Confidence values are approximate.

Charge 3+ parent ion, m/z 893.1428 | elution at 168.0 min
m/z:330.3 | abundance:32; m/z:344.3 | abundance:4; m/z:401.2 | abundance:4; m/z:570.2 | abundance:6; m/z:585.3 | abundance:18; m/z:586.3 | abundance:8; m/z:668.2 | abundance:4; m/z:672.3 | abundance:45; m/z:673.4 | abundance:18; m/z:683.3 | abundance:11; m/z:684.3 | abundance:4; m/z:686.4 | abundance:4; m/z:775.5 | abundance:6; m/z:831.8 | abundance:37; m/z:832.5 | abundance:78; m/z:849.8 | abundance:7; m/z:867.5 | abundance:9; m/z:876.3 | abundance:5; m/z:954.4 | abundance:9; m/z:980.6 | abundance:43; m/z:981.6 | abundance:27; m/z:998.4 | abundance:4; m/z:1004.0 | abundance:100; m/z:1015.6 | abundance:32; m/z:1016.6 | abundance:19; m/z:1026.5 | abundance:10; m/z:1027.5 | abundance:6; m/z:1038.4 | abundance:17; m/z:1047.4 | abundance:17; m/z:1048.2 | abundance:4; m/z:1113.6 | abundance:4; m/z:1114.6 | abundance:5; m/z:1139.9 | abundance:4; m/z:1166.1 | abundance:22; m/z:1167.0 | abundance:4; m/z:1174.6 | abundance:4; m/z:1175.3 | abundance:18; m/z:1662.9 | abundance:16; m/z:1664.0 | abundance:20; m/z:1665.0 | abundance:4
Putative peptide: [TMT6plex]-FQYQALPSQEQLPFVSPSAPTL 90%
PTMs: a TMT 6/10/11-plex tag on the N-terminus
Error: +2.4 ppm
Cleavages seen: 9 of 21
Protein match: Uncharacterized protein (PAPYR_7429, A0ABQ8UD02)
Residues: 238-259
Species: Paratrimastix pyriformis
Measured neutral mass: 2676.407 Da
Order not shown by the fragments: F1-A5, P7-Q11, P13-F14, P17-S18, P20-L22
Marked peaks: b15^2 1004.0; y7 672.3; b6 980.6; b12^2 831.8; y10 1015.6; y3 330.3; b6 iso1 981.6; b12 iso1 1664.0; y10 iso1 1016.6; y7 iso1 673.4; y6 585.3; b16^2 1047.4; b12 1662.9; b14^2 954.4; b5 867.5; y6 iso1 586.3; b11^2 775.5; b19^2 1174.6; y4 401.2

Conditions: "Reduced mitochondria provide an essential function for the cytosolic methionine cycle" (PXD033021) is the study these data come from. Source organism: Paratrimastix pyriformis. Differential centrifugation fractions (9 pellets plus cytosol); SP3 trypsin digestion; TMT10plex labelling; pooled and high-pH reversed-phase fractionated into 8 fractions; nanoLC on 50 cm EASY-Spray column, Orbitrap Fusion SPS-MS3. Proteins were subjected to digestion with trypsin. Fragmentation was carried out by CID, with Orbitrap Fusion as the instrument. Expect fragment mass errors of up to 0.5 m/z.